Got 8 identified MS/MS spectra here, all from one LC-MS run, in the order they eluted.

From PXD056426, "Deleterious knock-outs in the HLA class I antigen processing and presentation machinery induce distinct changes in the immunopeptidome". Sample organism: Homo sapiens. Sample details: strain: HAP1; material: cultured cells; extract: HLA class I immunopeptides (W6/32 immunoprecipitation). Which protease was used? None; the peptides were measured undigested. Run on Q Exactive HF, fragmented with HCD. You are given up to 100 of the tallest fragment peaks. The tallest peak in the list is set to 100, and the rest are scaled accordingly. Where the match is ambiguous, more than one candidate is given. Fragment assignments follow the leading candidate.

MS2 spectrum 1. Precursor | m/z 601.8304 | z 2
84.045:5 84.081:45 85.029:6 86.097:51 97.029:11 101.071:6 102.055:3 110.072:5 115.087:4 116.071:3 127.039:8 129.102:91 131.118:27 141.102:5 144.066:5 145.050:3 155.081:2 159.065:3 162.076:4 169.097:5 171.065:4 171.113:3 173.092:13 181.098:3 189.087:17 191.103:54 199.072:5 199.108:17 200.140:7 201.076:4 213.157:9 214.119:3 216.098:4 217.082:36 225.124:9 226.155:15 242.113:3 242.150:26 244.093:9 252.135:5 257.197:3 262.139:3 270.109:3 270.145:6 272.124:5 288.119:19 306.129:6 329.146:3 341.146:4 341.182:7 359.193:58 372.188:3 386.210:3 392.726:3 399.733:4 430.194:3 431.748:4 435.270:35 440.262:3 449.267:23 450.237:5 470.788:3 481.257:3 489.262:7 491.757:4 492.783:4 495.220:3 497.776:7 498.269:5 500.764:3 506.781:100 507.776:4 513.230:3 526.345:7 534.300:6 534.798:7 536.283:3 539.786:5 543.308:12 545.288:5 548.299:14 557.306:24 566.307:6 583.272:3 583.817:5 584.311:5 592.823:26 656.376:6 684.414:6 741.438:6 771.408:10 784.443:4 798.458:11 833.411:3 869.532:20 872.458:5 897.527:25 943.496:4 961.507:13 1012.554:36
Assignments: 191.103 = y2; 306.129 = y3; 833.411 = y9; 961.507 = y10; 481.257 = y10(2+); 545.288 = y11(2+); 242.150 = b2; 526.345 = b4; 684.414 = b6; 741.438 = b7; 798.458 = b8; 399.733 = b8(2+); 897.527 = b9; 449.267 = b9(2+); 1012.554 = b10; 506.781 = b10(2+); 557.306 = b11(2+); 173.092 = y2-H2O; 288.119 = y3-H2O; 943.496 = y10-H2O; 536.283 = y11-H2O(2+); 225.124 = b2-NH3; 440.262 = b9-H2O(2+); 497.776 = b10-H2O(2+); 498.269 = b10-NH3(2+); 548.299 = b11-H2O(2+); 869.532 = a9; 592.823 = precursor-H2O(2+); 189.087 = int. DT-CO; 199.072 = int. DT-H2O; 214.119 = int. GGV; 216.098 = int. GTG; 217.082 = int. DT; 272.124 = int. GVD; 329.146 = int. GGVD; 84.045 = immonium Q-NH3; 84.081 = immonium K-NH3; 86.097 = immonium L/I; 101.071 = immonium Q
Candidates:
1) LQKRGTGGVDTA 99%
Elemental formula: C49H87N17O18 | Residues whose order the peaks leave open: G5-T6

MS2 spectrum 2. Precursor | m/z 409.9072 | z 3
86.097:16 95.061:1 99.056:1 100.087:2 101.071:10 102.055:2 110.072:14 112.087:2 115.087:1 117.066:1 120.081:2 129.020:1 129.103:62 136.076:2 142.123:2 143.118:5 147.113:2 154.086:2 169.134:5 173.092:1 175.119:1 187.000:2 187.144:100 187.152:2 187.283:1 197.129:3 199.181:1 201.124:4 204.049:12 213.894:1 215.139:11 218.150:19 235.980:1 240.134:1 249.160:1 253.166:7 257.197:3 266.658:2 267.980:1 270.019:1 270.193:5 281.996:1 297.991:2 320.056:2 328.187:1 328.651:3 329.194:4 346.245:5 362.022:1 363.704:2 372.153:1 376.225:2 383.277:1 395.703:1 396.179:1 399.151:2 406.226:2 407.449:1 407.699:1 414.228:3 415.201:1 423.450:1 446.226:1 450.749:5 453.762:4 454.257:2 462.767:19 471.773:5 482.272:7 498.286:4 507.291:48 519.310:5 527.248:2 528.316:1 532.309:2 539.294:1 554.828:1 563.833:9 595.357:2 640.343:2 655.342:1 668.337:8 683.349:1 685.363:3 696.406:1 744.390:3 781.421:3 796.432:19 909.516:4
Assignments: 218.150 = y2; 346.245 = y3; 532.309 = y5; 266.658 = y5(2+); 744.390 = y7; 450.749 = y8(2+); 507.291 = y9(2+); 563.833 = y10(2+); 376.225 = y10(3+); 215.139 = b2; 696.406 = b6; 201.124 = y2-NH3; 498.286 = y9-H2O(2+); 554.828 = y10-H2O(2+); 197.129 = b2-H2O; 187.144 = a2; 257.197 = int. KK; 270.193 = int. IR; 383.277 = int. LIR; 399.151 = int. PDGE; 482.272 = int. IRPD; 527.248 = int. PDGEK; 655.342 = int. PDGEKK; 86.097 = immonium L/I; 102.055 = immonium E; 112.087 = immonium R-NH3
Candidates:
1) TLIRPDGEKKA 99%
Elemental formula: C53H94N16O17 | From protein: Large ribosomal subunit protein uL23 (RPL23A, P62750) | Residues whose order the peaks leave open: P5-D6, G7-E8, K10-A11

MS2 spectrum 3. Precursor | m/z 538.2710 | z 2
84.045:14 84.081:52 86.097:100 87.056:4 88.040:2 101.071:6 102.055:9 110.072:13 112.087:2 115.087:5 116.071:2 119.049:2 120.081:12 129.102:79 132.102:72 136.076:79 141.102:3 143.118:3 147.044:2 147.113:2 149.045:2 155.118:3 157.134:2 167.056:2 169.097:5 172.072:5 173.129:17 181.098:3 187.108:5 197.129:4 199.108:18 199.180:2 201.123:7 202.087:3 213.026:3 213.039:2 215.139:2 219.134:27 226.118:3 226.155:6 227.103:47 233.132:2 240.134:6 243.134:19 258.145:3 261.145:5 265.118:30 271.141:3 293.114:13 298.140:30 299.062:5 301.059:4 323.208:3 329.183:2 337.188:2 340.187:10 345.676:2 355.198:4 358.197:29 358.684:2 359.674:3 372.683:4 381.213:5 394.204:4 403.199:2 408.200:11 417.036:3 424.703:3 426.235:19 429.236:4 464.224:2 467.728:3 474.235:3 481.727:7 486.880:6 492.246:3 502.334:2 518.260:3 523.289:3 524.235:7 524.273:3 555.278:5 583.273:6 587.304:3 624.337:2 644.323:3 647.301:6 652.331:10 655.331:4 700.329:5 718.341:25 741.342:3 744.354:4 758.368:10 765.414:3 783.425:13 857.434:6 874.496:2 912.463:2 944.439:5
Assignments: 132.102 = y1; 261.145 = y2; 358.197 = y3; 429.236 = y4; 655.331 = y6; 783.425 = y7; 912.463 = y8; 293.114 = b2; 518.260 = b4; 647.301 = b5; 718.341 = b6; 359.674 = b6(2+); 408.200 = b7(2+); 944.439 = b8; 243.134 = y2-H2O; 340.187 = y3-H2O; 765.414 = y7-H2O; 403.199 = b3-H2O; 700.329 = b6-H2O; 265.118 = a2; 141.102 = int. AP-CO; 169.097 = int. AP; 199.108 = int. PE-CO; 226.155 = int. KP; 227.103 = int. PE; 240.134 = int. EK-H2O; 258.145 = int. EK; 298.140 = int. PEA; 337.188 = int. EKP-H2O; 355.198 = int. EKP; 426.235 = int. KPEA; 524.235 = int. PEAPE; 84.045 = immonium E-H2O; 84.081 = immonium K-NH3; 86.097 = immonium L/I; 102.055 = immonium E; 136.076 = immonium Y
Candidates:
1) YEKPEAPEL 99%
Elemental formula: C49H74N10O17 | From protein: Bifunctional 3'-phosphoadenosine 5'-phosphosulfate synthase 1 (PAPSS1, O43252) | Residues whose order the peaks leave open: none

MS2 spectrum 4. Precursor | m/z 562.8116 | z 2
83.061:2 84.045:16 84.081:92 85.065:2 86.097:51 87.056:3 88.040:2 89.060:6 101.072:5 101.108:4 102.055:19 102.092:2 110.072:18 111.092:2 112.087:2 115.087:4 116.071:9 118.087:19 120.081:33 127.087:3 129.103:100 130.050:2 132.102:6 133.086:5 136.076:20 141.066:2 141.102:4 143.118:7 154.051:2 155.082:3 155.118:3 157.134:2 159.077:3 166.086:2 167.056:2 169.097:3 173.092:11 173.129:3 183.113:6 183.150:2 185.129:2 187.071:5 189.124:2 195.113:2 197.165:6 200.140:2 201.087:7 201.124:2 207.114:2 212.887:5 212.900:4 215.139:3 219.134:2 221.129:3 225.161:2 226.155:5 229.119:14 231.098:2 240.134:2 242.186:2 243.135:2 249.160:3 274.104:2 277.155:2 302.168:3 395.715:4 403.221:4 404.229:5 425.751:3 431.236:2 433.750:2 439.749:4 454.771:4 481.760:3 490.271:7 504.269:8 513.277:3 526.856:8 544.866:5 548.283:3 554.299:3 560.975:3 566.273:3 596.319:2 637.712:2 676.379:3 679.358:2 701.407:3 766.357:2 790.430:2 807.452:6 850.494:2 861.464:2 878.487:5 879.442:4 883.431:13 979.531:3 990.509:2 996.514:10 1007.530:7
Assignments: 118.087 = y1; 883.431 = y7; 996.514 = y8; 242.186 = b2; 807.452 = b6; 404.229 = b6(2+); 878.487 = b7; 439.749 = b7(2+); 1007.530 = b8; 504.269 = b8(2+); 229.119 = y2-H2O; 225.161 = b2-NH3; 790.430 = b6-NH3; 395.715 = b6-NH3(2+); 861.464 = b7-NH3; 431.236 = b7-NH3(2+); 990.509 = b8-NH3; 101.108 = a1; 850.494 = a7; 979.531 = a8; 554.299 = precursor-NH3(2+); 566.273 = int. FRFD; 84.045 = immonium E-H2O; 84.081 = immonium K-NH3; 86.097 = immonium L/I; 88.040 = immonium D; 102.055 = immonium E; 112.087 = immonium R-NH3; 120.081 = immonium F
Candidates:
1) KLFRFDAEV 98%
Elemental formula: C53H81N13O14 | Residues whose order the peaks leave open: F3-D6

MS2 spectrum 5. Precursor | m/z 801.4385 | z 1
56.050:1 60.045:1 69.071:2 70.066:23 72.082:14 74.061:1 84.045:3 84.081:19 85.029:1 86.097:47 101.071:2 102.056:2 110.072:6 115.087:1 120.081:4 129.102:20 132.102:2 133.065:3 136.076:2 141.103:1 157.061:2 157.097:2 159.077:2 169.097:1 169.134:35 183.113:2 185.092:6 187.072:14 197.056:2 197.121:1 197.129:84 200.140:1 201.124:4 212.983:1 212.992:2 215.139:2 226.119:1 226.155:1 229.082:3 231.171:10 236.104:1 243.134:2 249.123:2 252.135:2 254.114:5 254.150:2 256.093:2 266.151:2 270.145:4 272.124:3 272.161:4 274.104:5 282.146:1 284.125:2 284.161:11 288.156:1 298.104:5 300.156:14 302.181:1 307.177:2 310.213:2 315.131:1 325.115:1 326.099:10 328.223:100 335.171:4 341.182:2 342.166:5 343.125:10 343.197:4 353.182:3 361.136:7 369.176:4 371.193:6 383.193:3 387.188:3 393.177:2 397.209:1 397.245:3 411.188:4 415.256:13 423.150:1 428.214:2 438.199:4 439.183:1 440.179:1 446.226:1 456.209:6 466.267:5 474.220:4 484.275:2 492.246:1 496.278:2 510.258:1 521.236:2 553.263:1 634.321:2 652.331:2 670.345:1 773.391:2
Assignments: 132.102 = y1; 231.171 = y2; 328.223 = y3; 415.256 = y4; 187.072 = b2; 300.156 = b3; 387.188 = b4; 474.220 = b5; 670.345 = b7; 310.213 = y3-H2O; 397.245 = y4-H2O; 484.275 = y5-H2O; 369.176 = b4-H2O; 456.209 = b5-H2O; 553.263 = b6-H2O; 652.331 = b7-H2O; 159.077 = a2; 272.161 = a3; 446.226 = a5; 157.097 = int. SP-CO; 169.134 = int. PV-CO; 183.113 = int. IS-H2O; 185.092 = int. SP; 197.129 = int. PV; 201.124 = int. IS; 215.139 = int. EI-CO; 243.134 = int. EI; 254.114 = int. SSP-H2O; 266.151 = int. SPV-H2O; 270.145 = int. ISS-H2O; 272.124 = int. SSP; 284.161 = int. SPV; 288.156 = int. ISS; 371.193 = int. SSPV; 60.045 = immonium S; 70.066 = immonium P; 72.082 = immonium V; 84.045 = immonium E-H2O; 86.097 = immonium L/I; 102.056 = immonium E
Candidates:
1) GEISSPVI 85%
Elemental formula: C35H60N8O13 | From protein: Nuclear pore complex protein Nup107 (NUP107, P57740) | Residues whose order the peaks leave open: G1-E2

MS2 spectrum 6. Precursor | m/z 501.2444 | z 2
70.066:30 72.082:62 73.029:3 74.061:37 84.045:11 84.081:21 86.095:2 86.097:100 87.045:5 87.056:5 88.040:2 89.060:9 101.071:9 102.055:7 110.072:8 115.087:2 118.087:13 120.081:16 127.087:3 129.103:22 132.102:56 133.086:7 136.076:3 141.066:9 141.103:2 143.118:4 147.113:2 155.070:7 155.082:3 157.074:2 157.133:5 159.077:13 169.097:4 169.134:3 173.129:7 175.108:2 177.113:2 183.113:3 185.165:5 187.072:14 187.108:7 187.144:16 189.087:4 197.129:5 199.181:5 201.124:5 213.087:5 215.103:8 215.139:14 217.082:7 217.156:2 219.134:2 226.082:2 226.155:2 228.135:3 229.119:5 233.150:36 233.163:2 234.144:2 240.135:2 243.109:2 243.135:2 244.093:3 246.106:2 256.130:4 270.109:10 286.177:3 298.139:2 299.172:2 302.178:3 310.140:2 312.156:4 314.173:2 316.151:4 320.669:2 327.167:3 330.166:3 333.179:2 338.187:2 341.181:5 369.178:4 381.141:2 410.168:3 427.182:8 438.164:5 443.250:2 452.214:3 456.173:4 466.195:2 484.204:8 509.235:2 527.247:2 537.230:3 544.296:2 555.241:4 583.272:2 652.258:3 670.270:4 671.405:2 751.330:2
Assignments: 132.102 = y1; 233.150 = y2; 187.072 = b2; 244.093 = b3; 456.173 = b5; 555.241 = b6; 670.270 = b7; 215.139 = y2-H2O; 226.082 = b3-H2O; 438.164 = b5-H2O; 537.230 = b6-H2O; 652.258 = b7-H2O; 751.330 = b8-H2O; 159.077 = a2; 527.247 = a6; 127.087 = int. GP-CO; 155.082 = int. GP; 173.129 = int. VT-CO; 183.113 = int. VT-H2O; 187.108 = int. DV-CO; 201.124 = int. VT; 213.087 = int. PD; 215.103 = int. DV; 270.109 = int. GPD; 298.139 = int. DVT-H2O; 312.156 = int. PDV; 314.173 = int. VDV; 316.151 = int. DVT; 369.178 = int. GPDV; 427.182 = int. PDVD; 70.066 = immonium P; 72.082 = immonium V; 74.061 = immonium T; 84.045 = immonium E-H2O; 86.097 = immonium L/I; 88.040 = immonium D; 102.055 = immonium E
Candidates:
1) GEGPDVDVTL 99%
Elemental formula: C42H68N10O18 | From protein: Neuroblast differentiation-associated protein AHNAK (AHNAK, Q09666) | Residues whose order the peaks leave open: G1-E2, P4-D5

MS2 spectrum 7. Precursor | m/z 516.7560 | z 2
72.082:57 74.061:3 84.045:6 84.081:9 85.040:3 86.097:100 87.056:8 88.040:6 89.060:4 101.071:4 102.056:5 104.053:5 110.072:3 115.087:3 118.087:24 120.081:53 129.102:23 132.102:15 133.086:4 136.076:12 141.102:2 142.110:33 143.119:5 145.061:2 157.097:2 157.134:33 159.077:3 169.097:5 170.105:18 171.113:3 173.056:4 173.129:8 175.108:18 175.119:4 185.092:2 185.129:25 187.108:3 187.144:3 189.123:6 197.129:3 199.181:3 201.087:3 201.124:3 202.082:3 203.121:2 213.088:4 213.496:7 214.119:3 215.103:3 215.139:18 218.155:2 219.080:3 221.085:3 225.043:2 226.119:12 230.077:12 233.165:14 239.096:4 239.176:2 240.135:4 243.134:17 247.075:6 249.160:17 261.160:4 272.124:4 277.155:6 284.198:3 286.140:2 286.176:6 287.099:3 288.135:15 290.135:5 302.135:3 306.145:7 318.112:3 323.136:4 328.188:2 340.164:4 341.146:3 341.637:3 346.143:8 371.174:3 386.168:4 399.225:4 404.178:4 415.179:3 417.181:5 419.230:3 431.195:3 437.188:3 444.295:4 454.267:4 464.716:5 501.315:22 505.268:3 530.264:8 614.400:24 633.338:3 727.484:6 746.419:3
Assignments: 118.087 = y1; 175.108 = y2; 290.135 = y3; 404.178 = y4; 185.129 = b2; 284.198 = b3; 399.225 = b4; 530.264 = b5; 157.097 = y2-H2O; 272.124 = y3-H2O; 386.168 = y4-H2O; 157.134 = a2; 287.099 = int. NDG; 328.188 = int. LVD; 346.143 = int. VDM; 72.082 = immonium V; 86.097 = immonium L/I; 87.056 = immonium N; 88.040 = immonium D; 104.053 = immonium M
Candidates:
1) ALVDMVNDGV 99%
Elemental formula: C43H73N11O16S | From protein: Glutathione S-transferase P (GSTP1, P09211) | Residues whose order the peaks leave open: A1-L2

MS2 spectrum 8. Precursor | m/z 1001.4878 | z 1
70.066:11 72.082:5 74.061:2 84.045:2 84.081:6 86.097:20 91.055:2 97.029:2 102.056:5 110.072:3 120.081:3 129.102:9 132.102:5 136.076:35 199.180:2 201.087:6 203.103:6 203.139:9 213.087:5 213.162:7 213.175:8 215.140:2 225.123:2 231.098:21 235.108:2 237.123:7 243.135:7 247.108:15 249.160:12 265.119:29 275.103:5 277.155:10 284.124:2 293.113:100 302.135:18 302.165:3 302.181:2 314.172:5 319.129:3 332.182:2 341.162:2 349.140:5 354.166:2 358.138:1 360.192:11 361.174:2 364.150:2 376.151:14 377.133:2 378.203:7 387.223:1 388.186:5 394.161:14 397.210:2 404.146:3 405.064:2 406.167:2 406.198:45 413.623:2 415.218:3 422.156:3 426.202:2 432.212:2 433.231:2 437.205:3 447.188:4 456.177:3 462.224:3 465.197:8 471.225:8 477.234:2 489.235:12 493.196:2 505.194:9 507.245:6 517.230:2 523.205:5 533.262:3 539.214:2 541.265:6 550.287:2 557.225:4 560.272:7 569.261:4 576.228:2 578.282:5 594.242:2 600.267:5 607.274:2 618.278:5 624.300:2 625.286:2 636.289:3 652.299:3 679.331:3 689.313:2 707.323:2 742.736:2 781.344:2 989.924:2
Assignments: 132.102 = y1; 203.139 = y2; 332.182 = y3; 433.231 = y4; 293.113 = b2; 406.198 = b3; 569.261 = b4; 314.172 = y3-H2O; 415.218 = y4-H2O; 578.282 = y5-H2O; 652.299 = b5-H2O; 781.344 = b6-H2O; 265.119 = a2; 378.203 = a3; 541.265 = a4; 201.087 = int. EA; 203.103 = int. TE-CO; 213.087 = int. TE-H2O; 215.140 = int. EL-CO; 225.123 = int. EL-H2O; 231.098 = int. TE; 243.135 = int. EL; 249.160 = int. LY-CO; 277.155 = int. LY; 284.124 = int. TEA-H2O; 302.135 = int. TEA; 376.151 = int. YTE-H2O; 394.161 = int. YTE; 465.197 = int. YTEA; 507.245 = int. ELYT; 74.061 = immonium T; 84.045 = immonium E-H2O; 86.097 = immonium L/I; 102.056 = immonium E; 136.076 = immonium Y
Candidates:
1) YELYTEAL 98%
Elemental formula: C47H68N8O16 | From protein: DnaJ homolog subfamily C member 7 (DNAJC7, Q99615) | Residues whose order the peaks leave open: Y1-E2